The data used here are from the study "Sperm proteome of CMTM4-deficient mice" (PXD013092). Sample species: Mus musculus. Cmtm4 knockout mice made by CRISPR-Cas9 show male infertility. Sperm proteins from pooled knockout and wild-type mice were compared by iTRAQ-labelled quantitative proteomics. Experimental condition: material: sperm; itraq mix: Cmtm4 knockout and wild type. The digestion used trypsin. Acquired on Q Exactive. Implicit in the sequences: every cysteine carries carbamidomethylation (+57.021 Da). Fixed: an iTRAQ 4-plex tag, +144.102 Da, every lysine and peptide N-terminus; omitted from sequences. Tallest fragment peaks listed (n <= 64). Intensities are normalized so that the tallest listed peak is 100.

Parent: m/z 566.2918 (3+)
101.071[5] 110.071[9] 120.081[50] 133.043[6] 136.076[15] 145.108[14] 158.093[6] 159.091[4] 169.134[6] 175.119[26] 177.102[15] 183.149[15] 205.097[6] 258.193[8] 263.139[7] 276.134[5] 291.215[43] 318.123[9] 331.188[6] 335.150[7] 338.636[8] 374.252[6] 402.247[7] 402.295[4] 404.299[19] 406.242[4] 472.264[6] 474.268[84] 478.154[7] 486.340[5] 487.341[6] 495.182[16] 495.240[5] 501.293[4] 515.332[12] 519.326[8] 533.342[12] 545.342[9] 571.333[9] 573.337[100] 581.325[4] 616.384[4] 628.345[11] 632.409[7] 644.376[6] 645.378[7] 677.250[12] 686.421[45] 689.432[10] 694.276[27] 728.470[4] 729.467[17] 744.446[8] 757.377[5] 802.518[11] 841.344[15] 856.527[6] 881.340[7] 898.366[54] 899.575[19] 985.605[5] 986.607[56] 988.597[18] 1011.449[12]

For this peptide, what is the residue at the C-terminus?
Arginine, symbol R.

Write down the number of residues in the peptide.
13 residues in total.

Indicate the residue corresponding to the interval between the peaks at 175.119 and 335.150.
The two peaks differ by 160.031; this matches cysteine (C) with carbamidomethylation, residue mass 160.031.

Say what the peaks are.
y1 +R 175.119 | y2 +C 335.150 | y3 +C 495.182 | y5 +QA 694.276 | y6 +F 841.344 | y7 +G 898.366 | y8 +I 1011.449 | b1 +I 258.193 | b3 +TD 474.268 | b4 +V 573.337 | b5 +I 686.421 | b7 +IG 856.527 | y1-NH3 158.093 | y2-NH3 318.123 | y3-NH3 478.154 | y5-NH3 677.250 | y7-NH3 881.340 | a4 545.342 | internal-GF-CO 177.102 | internal-GF 205.097 | internal-FQ 276.134 | Imm-Q 101.071 | Imm-F 120.081 | Imm-C(cam) 133.043 | intact tag 145.108

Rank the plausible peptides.
1. ITDVIIGFQACCR	high